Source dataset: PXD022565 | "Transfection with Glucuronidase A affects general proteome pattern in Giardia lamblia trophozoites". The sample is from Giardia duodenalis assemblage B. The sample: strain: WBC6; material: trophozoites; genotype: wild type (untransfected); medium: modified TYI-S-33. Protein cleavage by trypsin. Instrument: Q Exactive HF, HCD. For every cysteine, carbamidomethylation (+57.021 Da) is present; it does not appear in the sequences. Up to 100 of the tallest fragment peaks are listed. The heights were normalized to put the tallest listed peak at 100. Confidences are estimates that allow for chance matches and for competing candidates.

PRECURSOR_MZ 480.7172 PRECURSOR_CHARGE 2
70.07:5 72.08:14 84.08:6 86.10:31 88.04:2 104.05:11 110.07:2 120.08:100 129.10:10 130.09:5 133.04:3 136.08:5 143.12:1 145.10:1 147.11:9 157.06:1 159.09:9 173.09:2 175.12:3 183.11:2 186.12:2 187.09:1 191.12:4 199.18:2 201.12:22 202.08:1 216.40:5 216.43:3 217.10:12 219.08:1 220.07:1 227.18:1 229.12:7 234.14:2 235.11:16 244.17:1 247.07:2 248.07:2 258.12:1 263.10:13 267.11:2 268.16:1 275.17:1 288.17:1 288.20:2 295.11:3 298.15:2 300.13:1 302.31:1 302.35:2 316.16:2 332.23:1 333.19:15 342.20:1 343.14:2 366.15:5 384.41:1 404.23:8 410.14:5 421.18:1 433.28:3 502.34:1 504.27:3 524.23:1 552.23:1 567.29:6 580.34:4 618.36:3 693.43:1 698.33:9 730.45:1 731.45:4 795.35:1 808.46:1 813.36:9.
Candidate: FDMYAWK
Confidence in the match: 99%
Elemental formula: C47H61N9O11S
Calculated monoisotopic mass: 959.4211 Da
Explained intensity: 60%
Cleavages seen: 6 of 6
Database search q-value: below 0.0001
Residues the ladder does not order: none
Annotation: 84.08 [imm(K-NH3)], 88.04 [imm(D)], 104.05 [imm(M)], 120.08 [imm(F)], 129.10 [y1-H2O], 130.09 [y1-NH3], 136.08 [imm(Y)], 147.11 [y1], 159.09 [imm(W)], 219.08 [int DM-CO], 235.11 [a2], 247.07 [int DM], 258.12 [int AW], 263.10 [b2], 267.11 [int MY-CO], 295.11 [int MY], 316.16 [y2-NH3], 333.19 [y2], 366.15 [a3], 404.23 [y3], 410.14 [int DMY], 421.18 [int YAW], 552.23 [int MYAW], 567.29 [y4], 698.33 [y5], 795.35 [y6-H2O], 813.36 [y6]
Probably mixed in: CSITAVDIFTGKK, 3+, precursor 480.59. Ions: 248.07 [b2], 332.23 [y3], 433.28 [y4], 580.34 [y5], 693.43 [y6], 808.46 [y7]